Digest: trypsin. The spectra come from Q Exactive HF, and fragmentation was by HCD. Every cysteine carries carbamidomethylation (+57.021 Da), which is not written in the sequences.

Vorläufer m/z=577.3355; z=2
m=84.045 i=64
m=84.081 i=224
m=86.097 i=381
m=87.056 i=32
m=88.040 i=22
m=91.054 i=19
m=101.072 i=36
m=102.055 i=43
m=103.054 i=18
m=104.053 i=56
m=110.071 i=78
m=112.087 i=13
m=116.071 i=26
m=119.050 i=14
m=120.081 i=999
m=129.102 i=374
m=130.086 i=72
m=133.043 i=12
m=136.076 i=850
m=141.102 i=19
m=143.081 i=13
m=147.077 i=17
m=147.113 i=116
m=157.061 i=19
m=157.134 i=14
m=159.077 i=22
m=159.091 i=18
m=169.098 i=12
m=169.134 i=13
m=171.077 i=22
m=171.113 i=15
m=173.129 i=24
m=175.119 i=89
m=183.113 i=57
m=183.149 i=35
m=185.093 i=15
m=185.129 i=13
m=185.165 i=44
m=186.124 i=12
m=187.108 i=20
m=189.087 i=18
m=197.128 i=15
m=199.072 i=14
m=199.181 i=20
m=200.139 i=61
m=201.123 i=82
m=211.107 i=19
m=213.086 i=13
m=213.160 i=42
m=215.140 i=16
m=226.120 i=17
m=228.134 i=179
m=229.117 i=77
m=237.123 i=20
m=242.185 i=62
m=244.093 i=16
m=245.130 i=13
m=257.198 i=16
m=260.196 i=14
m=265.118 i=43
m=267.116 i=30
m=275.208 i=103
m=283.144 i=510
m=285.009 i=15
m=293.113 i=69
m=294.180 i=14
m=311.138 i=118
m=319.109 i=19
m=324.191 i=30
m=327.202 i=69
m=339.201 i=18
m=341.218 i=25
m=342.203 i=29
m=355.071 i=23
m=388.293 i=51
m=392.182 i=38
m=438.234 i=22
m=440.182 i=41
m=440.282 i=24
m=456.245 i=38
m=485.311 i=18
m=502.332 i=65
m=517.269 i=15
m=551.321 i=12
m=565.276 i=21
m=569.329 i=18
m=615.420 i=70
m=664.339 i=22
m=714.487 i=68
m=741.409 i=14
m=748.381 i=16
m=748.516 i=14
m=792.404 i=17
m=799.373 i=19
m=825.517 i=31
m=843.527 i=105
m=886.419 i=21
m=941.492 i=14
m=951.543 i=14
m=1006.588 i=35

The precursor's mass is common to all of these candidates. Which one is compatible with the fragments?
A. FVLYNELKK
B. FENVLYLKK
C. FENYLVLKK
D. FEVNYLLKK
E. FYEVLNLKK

E
Tally of matched b and y ions: 4 for A, 4 for B, 4 for C, 4 for D and 10 for E.

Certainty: almost certain, 99%
Annotation:
* 84.045 = E-H2O immonium
* 84.081 = K-NH3 immonium
* 86.097 = L/I immonium
* 87.056 = N immonium
* 102.055 = E immonium
* 120.081 = F immonium
* 129.102 = y1-H2O
* 130.086 = y1-NH3
* 136.076 = Y immonium
* 147.113 = y1
* 185.165 = VL-CO internal
* 200.139 = LN-CO internal
* 201.123 = EV-CO internal
* 211.107 = EV-H2O internal
* 213.160 = VL internal
* 228.134 = LN internal
* 229.117 = EV internal
* 242.185 = LK internal
* 257.198 = y2-H2O
* 265.118 = YE-CO internal
* 275.208 = y2
* 283.144 = a2
* 293.113 = YE internal
* 311.138 = b2
* 324.191 = EVL-H2O internal
* 327.202 = VLN internal
* 341.218 = LNL internal
* 342.203 = EVL internal
* 388.293 = y3
* 392.182 = YEV internal
* 440.182 = b3
* 456.245 = EVLN internal
* 485.311 = y4-NH3
* 502.332 = y4
* 615.420 = y5
* 714.487 = y6
* 825.517 = y7-H2O
* 843.527 = y7
* 1006.588 = y8